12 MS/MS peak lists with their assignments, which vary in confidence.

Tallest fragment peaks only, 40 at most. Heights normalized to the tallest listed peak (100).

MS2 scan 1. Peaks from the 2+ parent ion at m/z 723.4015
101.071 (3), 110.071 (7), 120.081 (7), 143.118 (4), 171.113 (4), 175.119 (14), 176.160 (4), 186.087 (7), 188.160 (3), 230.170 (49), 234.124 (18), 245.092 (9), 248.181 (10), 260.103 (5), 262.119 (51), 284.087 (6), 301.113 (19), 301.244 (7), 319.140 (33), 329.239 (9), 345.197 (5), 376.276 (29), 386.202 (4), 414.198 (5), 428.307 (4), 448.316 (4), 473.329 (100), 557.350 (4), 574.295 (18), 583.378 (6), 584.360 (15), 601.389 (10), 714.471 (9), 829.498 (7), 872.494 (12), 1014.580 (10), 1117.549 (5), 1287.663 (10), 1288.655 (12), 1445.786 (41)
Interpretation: [+229.1629]-VEVSLDGVWGR - medium, 65%
Neutral mass: 1444.788 Da
Fragment annotation:
y1: 175.119
b1: 329.239
b3: 557.350
b6: 872.494
a1: 301.244
prec: 1445.786
intact tag: 230.170

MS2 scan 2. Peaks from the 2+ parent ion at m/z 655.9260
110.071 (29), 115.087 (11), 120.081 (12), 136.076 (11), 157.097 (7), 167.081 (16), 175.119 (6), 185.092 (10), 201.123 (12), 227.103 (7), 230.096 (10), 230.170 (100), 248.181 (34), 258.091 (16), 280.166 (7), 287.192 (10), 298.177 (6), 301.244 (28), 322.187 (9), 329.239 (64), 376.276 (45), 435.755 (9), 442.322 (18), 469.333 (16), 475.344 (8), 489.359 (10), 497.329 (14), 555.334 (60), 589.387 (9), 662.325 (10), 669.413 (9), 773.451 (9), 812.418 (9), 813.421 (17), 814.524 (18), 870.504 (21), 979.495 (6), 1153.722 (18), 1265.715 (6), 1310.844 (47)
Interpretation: none found
Neutral mass: 1309.837 Da

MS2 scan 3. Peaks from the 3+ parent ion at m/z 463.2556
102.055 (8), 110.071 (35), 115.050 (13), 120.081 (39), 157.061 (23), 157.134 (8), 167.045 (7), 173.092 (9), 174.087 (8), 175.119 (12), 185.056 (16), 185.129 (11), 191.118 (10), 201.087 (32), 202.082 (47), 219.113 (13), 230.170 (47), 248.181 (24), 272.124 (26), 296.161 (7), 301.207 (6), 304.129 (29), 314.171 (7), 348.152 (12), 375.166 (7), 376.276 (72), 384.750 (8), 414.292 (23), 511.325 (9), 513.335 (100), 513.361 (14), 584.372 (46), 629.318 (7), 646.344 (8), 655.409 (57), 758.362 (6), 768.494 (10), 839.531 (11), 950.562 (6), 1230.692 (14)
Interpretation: not identified
Neutral mass: 1386.745 Da

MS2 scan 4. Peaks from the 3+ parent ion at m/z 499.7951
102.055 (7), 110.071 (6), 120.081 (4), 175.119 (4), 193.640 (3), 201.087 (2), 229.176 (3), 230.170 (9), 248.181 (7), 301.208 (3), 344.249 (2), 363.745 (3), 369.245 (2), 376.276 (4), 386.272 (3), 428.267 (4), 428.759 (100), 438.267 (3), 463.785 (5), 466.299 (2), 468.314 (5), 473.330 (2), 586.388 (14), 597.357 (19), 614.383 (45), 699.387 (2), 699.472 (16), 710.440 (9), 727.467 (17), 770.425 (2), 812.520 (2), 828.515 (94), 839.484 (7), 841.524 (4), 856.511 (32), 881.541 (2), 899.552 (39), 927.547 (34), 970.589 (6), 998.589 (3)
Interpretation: unassigned
Neutral mass: 1496.363 Da

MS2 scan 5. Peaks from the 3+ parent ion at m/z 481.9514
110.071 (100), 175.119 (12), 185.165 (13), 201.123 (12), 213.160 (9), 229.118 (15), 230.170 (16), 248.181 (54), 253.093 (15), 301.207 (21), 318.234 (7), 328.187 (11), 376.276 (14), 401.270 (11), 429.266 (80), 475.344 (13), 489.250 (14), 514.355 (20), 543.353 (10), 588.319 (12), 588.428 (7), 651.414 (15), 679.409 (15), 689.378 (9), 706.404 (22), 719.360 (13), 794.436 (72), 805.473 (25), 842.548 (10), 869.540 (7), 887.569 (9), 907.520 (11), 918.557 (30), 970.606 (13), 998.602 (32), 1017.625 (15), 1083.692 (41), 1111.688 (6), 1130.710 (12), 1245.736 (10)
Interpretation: no confident match
Neutral mass: 1442.832 Da

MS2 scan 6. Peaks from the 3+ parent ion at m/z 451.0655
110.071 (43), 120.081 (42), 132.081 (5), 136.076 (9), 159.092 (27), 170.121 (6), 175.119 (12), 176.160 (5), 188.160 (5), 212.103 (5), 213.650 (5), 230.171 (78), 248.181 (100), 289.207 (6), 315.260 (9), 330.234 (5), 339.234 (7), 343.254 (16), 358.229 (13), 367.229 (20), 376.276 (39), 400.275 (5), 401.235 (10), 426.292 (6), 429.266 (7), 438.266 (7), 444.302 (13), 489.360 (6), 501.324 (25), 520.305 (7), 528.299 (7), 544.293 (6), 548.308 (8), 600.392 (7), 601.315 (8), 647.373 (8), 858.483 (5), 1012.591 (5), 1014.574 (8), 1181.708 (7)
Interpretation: unidentified
Neutral mass: 1350.175 Da

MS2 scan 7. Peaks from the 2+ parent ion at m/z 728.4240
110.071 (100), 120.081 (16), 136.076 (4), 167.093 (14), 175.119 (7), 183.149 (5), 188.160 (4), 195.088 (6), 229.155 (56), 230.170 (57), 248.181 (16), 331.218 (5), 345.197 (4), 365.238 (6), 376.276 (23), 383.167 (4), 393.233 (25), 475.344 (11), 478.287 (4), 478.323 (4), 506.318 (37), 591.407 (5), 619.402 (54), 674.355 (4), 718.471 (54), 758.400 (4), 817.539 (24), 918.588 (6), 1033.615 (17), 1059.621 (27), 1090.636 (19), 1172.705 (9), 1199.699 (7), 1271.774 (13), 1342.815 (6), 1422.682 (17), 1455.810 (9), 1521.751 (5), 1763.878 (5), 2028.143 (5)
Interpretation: unassigned
Neutral mass: 1454.833 Da

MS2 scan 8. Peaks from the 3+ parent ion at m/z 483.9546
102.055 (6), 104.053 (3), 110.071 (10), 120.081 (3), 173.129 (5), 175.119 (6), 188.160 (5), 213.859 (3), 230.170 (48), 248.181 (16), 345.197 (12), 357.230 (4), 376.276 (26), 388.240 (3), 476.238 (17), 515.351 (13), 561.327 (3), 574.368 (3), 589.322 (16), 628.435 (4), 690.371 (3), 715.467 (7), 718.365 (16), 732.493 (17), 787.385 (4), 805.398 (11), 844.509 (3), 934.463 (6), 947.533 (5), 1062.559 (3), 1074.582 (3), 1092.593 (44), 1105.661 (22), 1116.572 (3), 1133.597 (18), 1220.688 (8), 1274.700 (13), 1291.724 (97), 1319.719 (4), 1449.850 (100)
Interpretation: [+229.1629]-MLDESIRK[+229.1629] - medium, 80%
Neutral mass: 1448.842 Da
Fragment annotation:
y1: 376.276
y4: 732.493
b3: 589.322
b4: 718.365
b5: 805.398
b7: 1074.582
y2-NH3: 515.351
y3-NH3: 628.435
y4-NH3: 715.467
y5-NH3: 844.509
b5-H2O: 787.385
a3: 561.327
a4: 690.371
prec: 1449.850
imm E: 102.055
imm M: 104.053
intact tag: 230.170

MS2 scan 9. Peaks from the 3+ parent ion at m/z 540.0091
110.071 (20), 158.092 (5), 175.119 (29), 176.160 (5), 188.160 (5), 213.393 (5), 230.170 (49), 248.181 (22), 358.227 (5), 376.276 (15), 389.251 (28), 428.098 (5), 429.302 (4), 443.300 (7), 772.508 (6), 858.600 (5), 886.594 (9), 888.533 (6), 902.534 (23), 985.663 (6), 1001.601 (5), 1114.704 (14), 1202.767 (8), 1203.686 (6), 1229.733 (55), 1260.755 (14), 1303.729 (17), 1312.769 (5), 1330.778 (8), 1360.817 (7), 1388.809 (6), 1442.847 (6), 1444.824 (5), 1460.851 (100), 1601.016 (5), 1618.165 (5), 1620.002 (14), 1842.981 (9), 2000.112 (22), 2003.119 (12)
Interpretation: [+229.1629]-AK[+229.1629]EDVLQK[+229.1629] - medium, 70%
Neutral mass: 1617.005 Da
Fragment annotation:
y1: 376.276
b4: 902.534
b5: 1001.601
b6: 1114.704
intact tag: 230.170

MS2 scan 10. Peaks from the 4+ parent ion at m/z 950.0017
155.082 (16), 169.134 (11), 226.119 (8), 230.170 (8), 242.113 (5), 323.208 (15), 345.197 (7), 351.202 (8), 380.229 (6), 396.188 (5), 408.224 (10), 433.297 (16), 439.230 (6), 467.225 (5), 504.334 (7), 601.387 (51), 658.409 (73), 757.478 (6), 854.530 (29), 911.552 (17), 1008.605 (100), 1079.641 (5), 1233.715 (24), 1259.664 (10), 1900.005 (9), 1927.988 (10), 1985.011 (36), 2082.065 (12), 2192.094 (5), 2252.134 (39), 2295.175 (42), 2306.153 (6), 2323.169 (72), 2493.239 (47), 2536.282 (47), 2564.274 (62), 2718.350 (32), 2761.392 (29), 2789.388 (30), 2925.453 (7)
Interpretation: none found
Neutral mass: 3795.978 Da

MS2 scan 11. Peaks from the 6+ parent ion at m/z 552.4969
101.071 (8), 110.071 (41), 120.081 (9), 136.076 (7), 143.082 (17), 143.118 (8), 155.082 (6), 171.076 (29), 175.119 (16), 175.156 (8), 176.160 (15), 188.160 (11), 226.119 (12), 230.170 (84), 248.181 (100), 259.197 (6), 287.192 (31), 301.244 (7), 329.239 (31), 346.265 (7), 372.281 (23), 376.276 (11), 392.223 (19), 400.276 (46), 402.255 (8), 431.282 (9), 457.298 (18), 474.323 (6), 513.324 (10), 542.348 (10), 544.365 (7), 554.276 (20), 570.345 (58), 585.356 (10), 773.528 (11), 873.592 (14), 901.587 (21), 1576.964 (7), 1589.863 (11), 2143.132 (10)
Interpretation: unknown
Neutral mass: 3308.938 Da

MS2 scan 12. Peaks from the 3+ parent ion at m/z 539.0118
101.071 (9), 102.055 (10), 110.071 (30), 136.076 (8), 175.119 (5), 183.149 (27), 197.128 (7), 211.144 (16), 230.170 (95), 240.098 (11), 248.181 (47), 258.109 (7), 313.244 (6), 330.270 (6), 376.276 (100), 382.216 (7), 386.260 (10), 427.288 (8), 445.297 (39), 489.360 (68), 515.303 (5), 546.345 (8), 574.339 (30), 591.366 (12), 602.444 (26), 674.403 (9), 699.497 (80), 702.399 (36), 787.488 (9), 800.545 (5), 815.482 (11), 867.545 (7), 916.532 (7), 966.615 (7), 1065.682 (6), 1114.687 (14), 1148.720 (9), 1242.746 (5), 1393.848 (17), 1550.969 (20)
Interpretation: [+229.1629]-AATTAK[+42.0106]TLIPK[+229.1629] - low, 55%
Neutral mass: 1614.014 Da
Fragment annotation:
y1: 376.276
y4: 699.497
y5: 800.545
b4: 574.339
b6: 815.482
b7: 916.532
a3: 445.297
a4: 546.345
a6: 787.488
intact tag: 230.170

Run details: The sample is from Homo sapiens. Biopsies lysed in 8 M urea, homogenized, reduced/alkylated, trypsin digested, TMT-11plex labelled and pooled; offline reverse-phase fractionation (discovery cohort); TiO2 phosphopeptide enrichment; Easy nLC 1200 nanoflow LC on Q Exactive HF-X, HCD; MaxQuant search. The enzyme used for digestion was trypsin. MS used: Q Exactive HF-X. Fragment peaks have been charge-reduced to 1+ wherever their charge could be determined.